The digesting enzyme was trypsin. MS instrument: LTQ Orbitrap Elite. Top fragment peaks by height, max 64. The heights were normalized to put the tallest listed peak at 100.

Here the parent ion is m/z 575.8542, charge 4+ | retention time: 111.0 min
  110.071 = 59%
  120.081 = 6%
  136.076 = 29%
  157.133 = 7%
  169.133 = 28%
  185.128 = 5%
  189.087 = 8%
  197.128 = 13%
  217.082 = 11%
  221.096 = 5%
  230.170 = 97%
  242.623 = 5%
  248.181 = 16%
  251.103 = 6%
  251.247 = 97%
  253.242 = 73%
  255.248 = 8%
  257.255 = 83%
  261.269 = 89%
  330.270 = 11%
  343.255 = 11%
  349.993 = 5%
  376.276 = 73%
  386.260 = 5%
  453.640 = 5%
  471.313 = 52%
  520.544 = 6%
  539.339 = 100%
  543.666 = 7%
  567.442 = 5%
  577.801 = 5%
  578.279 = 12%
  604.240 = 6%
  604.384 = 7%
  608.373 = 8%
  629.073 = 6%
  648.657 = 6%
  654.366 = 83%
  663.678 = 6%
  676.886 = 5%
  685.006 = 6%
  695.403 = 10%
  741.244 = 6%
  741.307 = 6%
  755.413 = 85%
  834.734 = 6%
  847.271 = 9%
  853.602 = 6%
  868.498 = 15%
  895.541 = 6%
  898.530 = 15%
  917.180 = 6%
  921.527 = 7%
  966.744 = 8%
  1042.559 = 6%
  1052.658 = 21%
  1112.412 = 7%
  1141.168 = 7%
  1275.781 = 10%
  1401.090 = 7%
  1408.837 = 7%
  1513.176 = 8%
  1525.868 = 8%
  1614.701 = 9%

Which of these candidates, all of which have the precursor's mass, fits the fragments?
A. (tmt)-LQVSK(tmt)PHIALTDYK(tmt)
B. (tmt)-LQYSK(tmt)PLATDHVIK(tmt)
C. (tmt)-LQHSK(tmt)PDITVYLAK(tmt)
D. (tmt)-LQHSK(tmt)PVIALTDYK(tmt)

It's D: (tmt)-LQHSK(tmt)PVIALTDYK(tmt).

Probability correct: 0.99
Peak labels:
* 110.071 = imm H
* 136.076 = imm Y
* 157.133 = internal IA-CO
* 169.133 = internal PV-CO
* 185.128 = internal IA
* 189.087 = internal TD-CO
* 197.128 = internal PV
* 217.082 = internal TD
* 230.170 = tag ion
* 343.255 = b1
* 376.276 = y1
* 471.313 = b2
* 539.339 = y2
* 608.373 = b3
* 654.366 = y3
* 695.403 = b4
* 755.413 = y4
* 868.498 = y5
* 921.527 = y6-H2O
* 1052.658 = b5